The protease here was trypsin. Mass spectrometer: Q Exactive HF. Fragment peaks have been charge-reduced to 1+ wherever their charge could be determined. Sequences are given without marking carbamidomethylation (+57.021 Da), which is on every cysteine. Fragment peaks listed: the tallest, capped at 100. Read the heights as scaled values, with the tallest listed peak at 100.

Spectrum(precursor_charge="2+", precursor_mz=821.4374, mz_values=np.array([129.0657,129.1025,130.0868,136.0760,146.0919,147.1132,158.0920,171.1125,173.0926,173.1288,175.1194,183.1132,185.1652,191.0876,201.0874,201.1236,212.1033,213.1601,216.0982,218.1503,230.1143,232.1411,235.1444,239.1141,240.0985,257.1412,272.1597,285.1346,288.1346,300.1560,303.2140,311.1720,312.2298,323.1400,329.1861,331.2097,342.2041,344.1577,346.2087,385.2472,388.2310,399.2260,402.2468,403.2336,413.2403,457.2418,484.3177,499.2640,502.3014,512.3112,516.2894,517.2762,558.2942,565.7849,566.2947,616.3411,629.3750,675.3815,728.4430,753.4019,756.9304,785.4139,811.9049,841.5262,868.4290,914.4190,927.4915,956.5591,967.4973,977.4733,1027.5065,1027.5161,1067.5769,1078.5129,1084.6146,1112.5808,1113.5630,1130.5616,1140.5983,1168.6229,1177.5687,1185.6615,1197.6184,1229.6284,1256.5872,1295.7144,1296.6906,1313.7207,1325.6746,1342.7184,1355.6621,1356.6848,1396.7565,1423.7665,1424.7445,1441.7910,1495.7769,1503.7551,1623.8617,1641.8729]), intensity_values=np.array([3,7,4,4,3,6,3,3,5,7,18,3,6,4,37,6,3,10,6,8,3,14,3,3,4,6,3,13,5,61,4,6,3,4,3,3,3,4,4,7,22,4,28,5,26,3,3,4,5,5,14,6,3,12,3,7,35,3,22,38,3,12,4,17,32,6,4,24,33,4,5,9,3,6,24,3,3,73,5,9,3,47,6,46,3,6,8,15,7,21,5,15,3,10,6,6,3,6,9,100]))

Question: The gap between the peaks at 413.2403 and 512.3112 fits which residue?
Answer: The two peaks differ by 99.0709; this matches valine (V), residue mass 99.0684.

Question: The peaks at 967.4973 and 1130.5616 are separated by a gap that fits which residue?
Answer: The spacing of 163.0643 matches tyrosine (Y), whose residue mass is 163.0633.

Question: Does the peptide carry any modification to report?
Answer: No reportable modification.

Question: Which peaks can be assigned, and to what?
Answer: parent (1641.8729), y10 (1130.5616), b3 (300.1560), y11 (1229.6284), y7 (753.4019), b2 (201.0874), y9 (967.4973), y8 (868.4290), y4 (402.2468), b4 (413.2403), y12 (1342.7184), y1 (175.1194), y10²⁺ (565.7849), int. VL (213.1601), y13-H2O (1423.7665), a4 (385.2472), y6 (616.3411), y13 (1441.7910), y5 (517.2762), int. VL-CO (185.1652), y13-NH3 (1424.7445), b5 (512.3112), a2 (173.0926), Y immonium (136.0760), y5-H2O (499.2640), a3 (272.1597), int. EVL (342.2041), a5 (484.3177), y1-NH3 (158.0920), int. GA (129.0657), int. AV (171.1125), int. VLV (312.2298)

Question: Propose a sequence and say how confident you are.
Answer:
1. AEVLVYVDHVDGAVR [secure, 99%]

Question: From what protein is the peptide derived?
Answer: Acryloyl-CoA reductase electron transfer subunit beta (acrA, A0ABY3ZAH2), residues 2 to 16.

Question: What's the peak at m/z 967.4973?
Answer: The m/z 967.4973 peak is y9, meaning the last 9 residues (VDHVDGAVR), charge 1+.